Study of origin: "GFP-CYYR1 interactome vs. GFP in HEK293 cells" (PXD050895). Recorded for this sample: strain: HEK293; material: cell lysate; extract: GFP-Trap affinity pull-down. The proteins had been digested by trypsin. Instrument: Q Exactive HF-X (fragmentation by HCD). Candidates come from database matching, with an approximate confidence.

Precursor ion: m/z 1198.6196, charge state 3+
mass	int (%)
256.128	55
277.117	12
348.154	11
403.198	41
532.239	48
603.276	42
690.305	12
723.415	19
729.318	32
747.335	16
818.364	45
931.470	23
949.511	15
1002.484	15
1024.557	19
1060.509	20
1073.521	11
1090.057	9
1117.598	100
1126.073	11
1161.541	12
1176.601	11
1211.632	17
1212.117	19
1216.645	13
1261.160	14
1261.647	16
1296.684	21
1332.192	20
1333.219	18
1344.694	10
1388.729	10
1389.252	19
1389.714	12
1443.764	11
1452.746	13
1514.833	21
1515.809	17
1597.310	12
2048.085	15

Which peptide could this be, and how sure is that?
(ac)-AAAFEASGALAAVATAMPAEHVAVQVPAPEPTPGPVR
Confidence: near certain, 99%
Also possible: none found

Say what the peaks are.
{"1117.598": "y11", "256.128": "b3", "532.239": "b5", "818.364": "b9", "603.276": "b6", "403.198": "b4", "729.318": "b8-H2O", "1296.684": "y26^2", "1514.833": "y15", "1332.192": "y27^2", "1024.557": "y20^2", "723.415": "y7", "1211.632": "y24^2", "747.335": "b8", "2048.085": "y20", "949.511": "y9", "1002.484": "b11", "1261.160": "y25^2", "1216.645": "y12", "1452.746": "y30^2", "690.305": "b7", "277.117": "int(FE)", "1443.764": "y30-H2O^2", "1073.521": "b12", "348.154": "int(AFE)", "1344.694": "b15", "1388.729": "y28^2", "1090.057": "y21^2"}

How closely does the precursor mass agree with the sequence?
Using the theoretical m/z of 1198.6189, one obtains an error of +0.6 ppm.

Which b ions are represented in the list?
b3, b4, b5, b6, b7, b8, b9, b11, b12 and b15.

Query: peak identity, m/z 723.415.
Identity of m/z 723.415: y7 - the last 7 residues (PTPGPVR), charge 1+.

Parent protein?
Probable ATP-dependent RNA helicase DDX20 (DDX20, Q9UHI6), residues 2 to 38.